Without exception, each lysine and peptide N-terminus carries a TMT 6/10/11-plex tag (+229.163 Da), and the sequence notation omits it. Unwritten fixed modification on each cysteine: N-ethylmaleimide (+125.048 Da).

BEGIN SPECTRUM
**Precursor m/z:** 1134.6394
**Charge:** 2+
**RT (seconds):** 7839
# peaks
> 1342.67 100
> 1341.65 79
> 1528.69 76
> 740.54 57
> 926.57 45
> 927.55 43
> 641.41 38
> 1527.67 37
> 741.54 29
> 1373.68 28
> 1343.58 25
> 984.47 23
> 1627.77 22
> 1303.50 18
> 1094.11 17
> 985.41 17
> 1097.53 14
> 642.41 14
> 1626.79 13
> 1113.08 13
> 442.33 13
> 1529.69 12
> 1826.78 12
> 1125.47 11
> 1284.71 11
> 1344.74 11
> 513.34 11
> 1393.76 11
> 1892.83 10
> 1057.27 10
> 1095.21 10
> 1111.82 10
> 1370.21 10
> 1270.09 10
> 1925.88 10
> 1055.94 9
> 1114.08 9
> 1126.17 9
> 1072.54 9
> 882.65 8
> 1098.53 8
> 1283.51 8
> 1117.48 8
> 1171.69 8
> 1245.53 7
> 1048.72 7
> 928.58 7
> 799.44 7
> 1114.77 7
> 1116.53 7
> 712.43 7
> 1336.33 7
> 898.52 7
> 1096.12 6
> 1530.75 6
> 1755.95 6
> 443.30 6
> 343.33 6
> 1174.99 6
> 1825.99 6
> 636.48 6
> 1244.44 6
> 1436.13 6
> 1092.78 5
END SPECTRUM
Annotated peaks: 636.48 is y3 +MEK, 799.44 is y4 +Y, 1245.53 is y8, 1342.67 is y9 +P, 1528.69 is y10 +W, 1627.77 is y11 +V, 1755.95 is y12 +Q, 1826.78 is y13 +A, 1925.88 is y14 +V, 343.33 is b1 +I, 442.33 is b2 +V, 513.34 is b3 +A, 641.41 is b4 +Q, 740.54 is b5 +V, 926.57 is b6 +W, 1283.51 is b9 +PFL, 1892.83 is b14, 712.43 is a5, 898.52 is a6, 1125.47 is precursor-H2O^2, 642.41 is b4+i, 741.54 is b5+i, 1343.58 is y9+i, 1529.69 is y10+i
Putative IDs:
- IVAQVWPFLGQ[Deamidated]YMEK [outside chance]
- IVAQVWPFLGQYMEK as its M+1 isotope [outside chance]

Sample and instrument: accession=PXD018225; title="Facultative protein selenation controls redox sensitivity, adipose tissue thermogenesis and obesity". Species sampled: Mus musculus. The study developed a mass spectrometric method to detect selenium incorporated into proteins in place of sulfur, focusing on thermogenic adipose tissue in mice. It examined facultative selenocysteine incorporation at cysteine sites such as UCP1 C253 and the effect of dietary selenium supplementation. Enzyme: trypsin. Spectra were recorded on LTQ Orbitrap Velos using CID fragmentation. MS2 resolution: low (0.5 m/z tolerance).